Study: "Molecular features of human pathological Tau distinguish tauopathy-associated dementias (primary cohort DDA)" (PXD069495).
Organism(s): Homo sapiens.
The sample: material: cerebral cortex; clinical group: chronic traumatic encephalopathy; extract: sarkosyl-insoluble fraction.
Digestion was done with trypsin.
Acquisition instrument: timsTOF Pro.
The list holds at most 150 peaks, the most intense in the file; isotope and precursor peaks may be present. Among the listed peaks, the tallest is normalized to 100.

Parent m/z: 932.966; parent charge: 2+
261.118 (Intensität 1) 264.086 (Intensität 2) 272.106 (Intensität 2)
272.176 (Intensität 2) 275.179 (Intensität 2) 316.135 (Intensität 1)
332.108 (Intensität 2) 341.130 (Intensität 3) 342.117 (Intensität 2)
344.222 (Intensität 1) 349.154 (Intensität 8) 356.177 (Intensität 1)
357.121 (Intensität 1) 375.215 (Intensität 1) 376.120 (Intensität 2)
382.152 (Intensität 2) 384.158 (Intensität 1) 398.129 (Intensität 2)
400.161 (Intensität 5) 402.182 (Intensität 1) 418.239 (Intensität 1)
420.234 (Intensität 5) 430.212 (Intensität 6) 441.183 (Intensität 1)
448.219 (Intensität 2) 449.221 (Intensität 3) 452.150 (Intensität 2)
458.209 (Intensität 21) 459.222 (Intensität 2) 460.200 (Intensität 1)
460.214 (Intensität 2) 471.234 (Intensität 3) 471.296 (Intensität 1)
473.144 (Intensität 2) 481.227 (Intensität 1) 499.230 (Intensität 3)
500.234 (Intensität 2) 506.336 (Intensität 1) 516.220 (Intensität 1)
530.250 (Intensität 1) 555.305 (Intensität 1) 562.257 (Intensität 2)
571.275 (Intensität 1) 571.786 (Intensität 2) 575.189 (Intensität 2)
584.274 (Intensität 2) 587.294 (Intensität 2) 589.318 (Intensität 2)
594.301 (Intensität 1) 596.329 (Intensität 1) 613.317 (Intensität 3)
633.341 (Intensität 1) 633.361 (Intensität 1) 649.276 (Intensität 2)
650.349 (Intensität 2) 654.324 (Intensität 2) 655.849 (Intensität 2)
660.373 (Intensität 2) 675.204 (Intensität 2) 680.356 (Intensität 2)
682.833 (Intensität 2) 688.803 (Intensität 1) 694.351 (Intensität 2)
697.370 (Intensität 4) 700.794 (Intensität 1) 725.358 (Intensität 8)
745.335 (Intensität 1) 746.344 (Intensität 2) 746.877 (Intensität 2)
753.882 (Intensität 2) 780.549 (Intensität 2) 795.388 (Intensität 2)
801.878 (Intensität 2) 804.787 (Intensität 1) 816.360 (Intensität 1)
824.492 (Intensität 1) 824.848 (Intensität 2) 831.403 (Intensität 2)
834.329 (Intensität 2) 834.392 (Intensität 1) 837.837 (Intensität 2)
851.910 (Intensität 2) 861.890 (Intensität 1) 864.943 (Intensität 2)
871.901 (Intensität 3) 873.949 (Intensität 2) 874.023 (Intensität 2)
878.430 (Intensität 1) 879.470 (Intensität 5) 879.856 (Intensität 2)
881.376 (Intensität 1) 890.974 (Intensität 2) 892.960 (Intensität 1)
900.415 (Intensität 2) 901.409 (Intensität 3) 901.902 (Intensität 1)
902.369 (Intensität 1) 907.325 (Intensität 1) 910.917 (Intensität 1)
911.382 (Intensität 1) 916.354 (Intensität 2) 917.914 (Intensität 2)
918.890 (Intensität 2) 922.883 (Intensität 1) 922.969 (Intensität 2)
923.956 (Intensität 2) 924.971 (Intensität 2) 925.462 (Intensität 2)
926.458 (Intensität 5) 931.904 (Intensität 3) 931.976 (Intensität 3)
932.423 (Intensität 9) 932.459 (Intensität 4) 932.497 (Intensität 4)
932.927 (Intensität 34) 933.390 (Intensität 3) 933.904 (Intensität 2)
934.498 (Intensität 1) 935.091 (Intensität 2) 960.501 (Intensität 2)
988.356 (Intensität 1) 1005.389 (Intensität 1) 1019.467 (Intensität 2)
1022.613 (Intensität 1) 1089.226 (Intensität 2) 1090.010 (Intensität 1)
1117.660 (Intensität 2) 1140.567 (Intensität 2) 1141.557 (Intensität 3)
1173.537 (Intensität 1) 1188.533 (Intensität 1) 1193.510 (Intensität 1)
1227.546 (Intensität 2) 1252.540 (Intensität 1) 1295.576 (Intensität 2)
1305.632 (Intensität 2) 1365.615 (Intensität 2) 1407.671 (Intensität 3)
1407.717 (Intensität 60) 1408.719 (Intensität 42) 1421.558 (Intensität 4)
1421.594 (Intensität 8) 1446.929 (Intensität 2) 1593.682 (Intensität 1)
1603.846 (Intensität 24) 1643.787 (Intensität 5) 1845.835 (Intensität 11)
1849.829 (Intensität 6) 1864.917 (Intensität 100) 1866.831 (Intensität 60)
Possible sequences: {"C(+71.04)SPVPGLSSSPSGSPLHGK": "90%"}
Elemental formula: C79H129N23O27S | Explained intensity: 43% | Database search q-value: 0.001 | From protein: BCAS3 microtubule associated cell migration factor (BCAS3, Q9H6U6) | Position in protein: 479-497 | Species: Homo sapiens | Measured neutral mass: 1863.917 Da | Order not shown by the fragments: C1-S2, P3-V4, G6-L7, P11-G13, S14-H17, G18-K19
Ions assigned:
1864.917	p
1407.717	y15
1408.719	y15 isotope
1603.846	y17
458.209	b4
725.358	b7
430.212	a4
879.470	y9
1643.787	b17-H2O
697.370	a7
341.130	b3-H2O
1140.567	y12
923.956	p-H2O++
655.849	y14++
1227.546	b13
831.403	b17++